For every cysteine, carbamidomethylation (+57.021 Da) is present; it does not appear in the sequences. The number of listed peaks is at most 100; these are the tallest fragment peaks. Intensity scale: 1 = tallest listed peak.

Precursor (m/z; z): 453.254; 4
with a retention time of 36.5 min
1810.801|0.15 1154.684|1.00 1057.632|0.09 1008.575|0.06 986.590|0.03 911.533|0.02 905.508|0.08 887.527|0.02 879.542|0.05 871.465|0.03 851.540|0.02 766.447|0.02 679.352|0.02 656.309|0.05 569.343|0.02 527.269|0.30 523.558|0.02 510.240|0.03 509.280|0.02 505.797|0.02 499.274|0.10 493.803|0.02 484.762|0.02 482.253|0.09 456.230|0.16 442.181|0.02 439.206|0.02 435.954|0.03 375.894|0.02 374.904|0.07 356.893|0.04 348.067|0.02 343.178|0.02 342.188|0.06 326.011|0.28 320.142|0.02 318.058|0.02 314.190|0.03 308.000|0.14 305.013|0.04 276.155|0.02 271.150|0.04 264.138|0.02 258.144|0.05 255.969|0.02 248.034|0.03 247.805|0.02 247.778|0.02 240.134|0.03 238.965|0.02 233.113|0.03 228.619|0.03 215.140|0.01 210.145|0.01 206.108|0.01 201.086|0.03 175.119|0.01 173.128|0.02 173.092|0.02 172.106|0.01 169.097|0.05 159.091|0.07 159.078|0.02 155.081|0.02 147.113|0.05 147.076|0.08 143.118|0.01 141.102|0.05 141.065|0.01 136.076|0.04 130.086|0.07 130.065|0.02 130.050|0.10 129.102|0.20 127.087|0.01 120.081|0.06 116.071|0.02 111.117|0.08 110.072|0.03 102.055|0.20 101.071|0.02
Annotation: y(1) 147.113; y(2) 276.155; y(7) 887.527; y(8) 986.590; y(8) 2+ 493.803; y(9) 1057.632; y(10) 1154.684; b(2) 271.150; b(3) 342.188; b(4) 456.230; b(4) 2+ 228.619; b(5) 527.269; b(5) 2+ 264.138; b(6) 656.309; y(1)-H2O 129.102; y(1)-NH3 130.086; y(2)-H2O 258.144; b(4)-NH3 439.206; b(5)-NH3 510.240; b(6)-NH3 2+ 320.142; a(3) 314.190; a(5) 499.274; int PA-CO 141.102; int PA 169.097; int AE-CO 173.092; int AE 201.086; int TL 215.140; immonium Q 101.071; immonium E 102.055
Peptide matches:
  RNANAEPAVQRTLLEK	0.99
Modifications: none | Calculated monoisotopic mass: 1808.9857 Da | Bond coverage: 10 of 15 | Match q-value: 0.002 | Order taken from the database: R1-N2, Q10-L14

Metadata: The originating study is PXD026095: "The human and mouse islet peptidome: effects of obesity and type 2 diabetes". Species in the dataset: Homo sapiens and Mus musculus. The study characterises the peptidome of human and mouse pancreatic islets and how obesity and type 2 diabetes affect it, including how much GLP-1 islets make. Islets from high fat diet and chow-fed mice and from nondiabetic and type 2 diabetic donors were compared, together with sorted mouse alpha, beta and delta cells, mouse islet incubation supernatants and plasma from diabetic and control subjects. Protease digestion: not performed. The experiment used Q Exactive as its mass spectrometer.